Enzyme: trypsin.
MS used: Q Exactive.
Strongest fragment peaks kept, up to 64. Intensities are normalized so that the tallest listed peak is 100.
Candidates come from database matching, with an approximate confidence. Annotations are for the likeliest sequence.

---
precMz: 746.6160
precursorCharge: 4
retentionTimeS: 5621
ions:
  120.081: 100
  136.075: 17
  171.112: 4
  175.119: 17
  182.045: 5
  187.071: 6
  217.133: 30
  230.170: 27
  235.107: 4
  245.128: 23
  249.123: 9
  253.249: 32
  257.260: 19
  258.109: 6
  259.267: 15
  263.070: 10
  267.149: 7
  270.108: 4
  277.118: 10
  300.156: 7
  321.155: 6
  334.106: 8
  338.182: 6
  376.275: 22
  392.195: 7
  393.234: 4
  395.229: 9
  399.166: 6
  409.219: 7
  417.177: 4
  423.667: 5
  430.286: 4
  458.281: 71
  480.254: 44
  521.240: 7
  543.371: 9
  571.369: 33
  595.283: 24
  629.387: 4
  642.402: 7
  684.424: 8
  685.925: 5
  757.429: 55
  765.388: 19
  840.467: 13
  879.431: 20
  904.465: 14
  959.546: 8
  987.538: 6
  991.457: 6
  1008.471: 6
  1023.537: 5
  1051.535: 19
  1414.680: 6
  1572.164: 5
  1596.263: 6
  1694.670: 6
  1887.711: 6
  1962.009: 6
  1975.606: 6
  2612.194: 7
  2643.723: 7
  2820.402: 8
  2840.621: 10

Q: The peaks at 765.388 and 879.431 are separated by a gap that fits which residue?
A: For a gap of 114.043, the match is asparagine (N), with residue mass 114.043.

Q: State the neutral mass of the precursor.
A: Multiplying (m/z − 1.00728) by 4 gives a neutral mass of 2982.435 Da.

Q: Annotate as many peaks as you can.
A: imm. F (120.081), b1 (458.281), b4 (757.429), y4 (480.254), b2 (571.369), internal FP-CO (217.133), intact tag (230.170), y5 (595.283), internal FP (245.128), y8 (879.431), b6 (1051.535), y7 (765.388), y1 (175.119), imm. Y (136.075), b5 (904.465), b5-CH4SO (840.467), internal FE (277.118), internal DM[Oxidation] (263.070), a2 (543.371), internal FE-CO (249.123), internal ADM[Oxidation] (334.106), internal PFFE (521.240), internal IAD (300.156), b3 (642.402), y3 (409.219), y3-NH3 (392.195), y9 (1008.471), y2-NH3 (321.155), b6-CH4SO (987.538), y2 (338.182), internal DAA (258.109), internal AD (187.071), a6 (1023.537), internal AY (235.107), a1 (430.286), internal GI (171.112)

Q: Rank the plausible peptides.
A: [TMT6plex]-K[Succinyl]IADM[Oxidation]FPFFEGTVFENGIDAAYR
How sure: 0.90

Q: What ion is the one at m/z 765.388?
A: The m/z 765.388 peak is y7, meaning the last 7 residues (GIDAAYR), charge 1+.

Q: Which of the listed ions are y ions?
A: y1, y2, y3, y4, y5, y7, y8 and y9.

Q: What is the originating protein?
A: Albumin-2 (P08688, Pisum sativum), residues 104 to 126; it is shared, with other genes numbering 1.